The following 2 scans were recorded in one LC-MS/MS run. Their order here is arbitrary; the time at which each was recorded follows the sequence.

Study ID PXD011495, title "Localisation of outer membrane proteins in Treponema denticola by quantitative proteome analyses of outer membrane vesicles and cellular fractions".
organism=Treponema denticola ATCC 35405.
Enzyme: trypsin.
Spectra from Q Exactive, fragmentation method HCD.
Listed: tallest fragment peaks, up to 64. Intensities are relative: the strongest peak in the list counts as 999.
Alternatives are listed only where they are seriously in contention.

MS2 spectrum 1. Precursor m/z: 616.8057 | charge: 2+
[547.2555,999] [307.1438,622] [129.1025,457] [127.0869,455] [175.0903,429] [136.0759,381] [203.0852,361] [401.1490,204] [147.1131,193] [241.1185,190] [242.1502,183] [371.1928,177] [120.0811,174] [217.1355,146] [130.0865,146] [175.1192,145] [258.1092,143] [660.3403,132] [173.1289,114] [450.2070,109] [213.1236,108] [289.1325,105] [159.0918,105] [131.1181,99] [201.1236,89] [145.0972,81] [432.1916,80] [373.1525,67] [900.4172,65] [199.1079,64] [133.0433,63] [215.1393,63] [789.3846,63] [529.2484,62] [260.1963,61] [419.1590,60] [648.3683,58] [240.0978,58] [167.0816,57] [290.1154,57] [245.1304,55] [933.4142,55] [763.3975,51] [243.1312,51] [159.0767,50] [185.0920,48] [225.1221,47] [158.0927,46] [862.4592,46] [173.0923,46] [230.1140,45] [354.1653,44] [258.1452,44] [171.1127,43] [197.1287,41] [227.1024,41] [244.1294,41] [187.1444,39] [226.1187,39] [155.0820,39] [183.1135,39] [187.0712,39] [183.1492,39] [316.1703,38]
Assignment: AMIQEIPE(+14.02)C(+57.02)K
Est. probability: 90%
Peaks accounted for: 129.1025: y1-H2O+, 130.0865: y1-NH3+, 133.0433: immonium C(cam), 147.1131: y1+, 175.0903: a2+, 203.0852: b2+, 213.1236: int(PE(+14.02)-CO), 217.1355: int(MI-CO), 230.1140: int(QE-CO), 240.0978: int(QE-H2O), 241.1185: int(PE(+14.02)), 242.1502: int(IQ), 245.1304: int(MI), 258.1092: int(QE), 289.1325: y2-H2O+, 290.1154: y2-NH3+, 307.1438: y2+, 316.1703: b3+, 371.1928: int(IQE), 401.1490: int(PE(+14.02)C(+57.02)), 432.1916: y3-H2O+, 450.2070: y3+, 529.2484: y4-H2O+, 547.2555: y4+, 660.3403: y5+, 789.3846: y6+, 900.4172: y7-NH3+
Eluted at 53.6 min

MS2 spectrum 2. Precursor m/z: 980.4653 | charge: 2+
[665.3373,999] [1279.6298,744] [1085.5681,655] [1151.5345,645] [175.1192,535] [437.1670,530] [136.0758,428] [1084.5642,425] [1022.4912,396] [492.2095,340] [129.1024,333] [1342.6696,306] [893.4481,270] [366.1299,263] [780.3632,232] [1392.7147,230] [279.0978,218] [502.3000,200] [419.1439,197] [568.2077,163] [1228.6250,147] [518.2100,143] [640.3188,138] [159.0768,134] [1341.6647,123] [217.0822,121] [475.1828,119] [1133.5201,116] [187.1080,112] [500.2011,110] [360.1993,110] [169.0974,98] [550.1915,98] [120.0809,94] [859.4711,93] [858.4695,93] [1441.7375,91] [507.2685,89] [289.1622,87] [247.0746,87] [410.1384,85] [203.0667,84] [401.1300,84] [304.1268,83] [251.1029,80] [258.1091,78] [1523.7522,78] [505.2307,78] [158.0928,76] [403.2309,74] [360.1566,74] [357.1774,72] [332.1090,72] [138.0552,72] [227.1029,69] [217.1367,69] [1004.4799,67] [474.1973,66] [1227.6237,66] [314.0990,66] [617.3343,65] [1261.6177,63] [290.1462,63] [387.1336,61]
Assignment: ASYDMIKEELN(+0.98)GTFAGGR
Est. probability: 99%
Peaks accounted for: 120.0809: immonium F, 136.0758: immonium Y, 158.0928: y1-NH3+, 159.0768: b2+, 175.1192: y1+, 247.0746: int(DM), 251.1029: int(SY), 279.0978: int(YD), 289.1622: y3+, 304.1268: b3-H2O+, 360.1566: int(DMI), 360.1993: y4+, 366.1299: int(SYD), 410.1384: int(YDM), 437.1670: b4+, 507.2685: y5+, 550.1915: b5-H2O+, 568.2077: b5+, 640.3188: y12++, 665.3373: y7+, 780.3632: y8+, 893.4481: y9+, 1004.4799: y10-H2O+, 1022.4912: y10+, 1133.5201: y11-H2O+, 1151.5345: y11+, 1261.6177: y12-H2O+, 1279.6298: y12+, 1392.7147: y13+, 1523.7522: y14+
Eluted at 74.1 min